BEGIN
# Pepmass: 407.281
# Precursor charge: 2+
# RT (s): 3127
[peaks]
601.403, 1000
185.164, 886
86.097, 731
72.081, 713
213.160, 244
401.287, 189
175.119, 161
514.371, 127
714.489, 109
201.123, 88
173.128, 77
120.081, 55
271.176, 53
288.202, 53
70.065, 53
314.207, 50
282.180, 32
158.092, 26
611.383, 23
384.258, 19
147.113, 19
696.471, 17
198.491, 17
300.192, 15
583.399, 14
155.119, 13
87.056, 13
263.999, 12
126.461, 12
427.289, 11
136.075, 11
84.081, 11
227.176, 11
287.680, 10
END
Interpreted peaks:
175.12	y1 +R
288.20	y2 +L
401.29	y3 +I
514.37	y4 +I
601.40	y5 +S
714.49	y6 +L
213.16	b2 +VL
300.19	b3 +S
158.09	y1-17
271.18	y2-17
384.26	y3-17
696.47	y6-18
282.18	b3-18
185.16	a2
173.13	int LS-28
201.12	int LS
227.18	int II
314.21	int LSI
427.29	int LSII
72.08	immonium V
86.10	immonium L/I
Plausible peptides:
1) VLSIILR: tentative, 50%
2) VISLLLR: tentative, 50%
I/L variants: identical fragment masses.
Observed mass: 812.547 Da

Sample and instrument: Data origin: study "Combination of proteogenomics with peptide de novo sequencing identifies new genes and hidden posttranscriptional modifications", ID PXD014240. Species of origin: Sordaria macrospora. Sample details: strain: R19027 (wild type); genotype: wild type; genome: PRJNA391581; material: mycelium; time: 7 days; medium: BMM liquid medium; method: trypsin digestion, pH 8. Digestion protease: trypsin.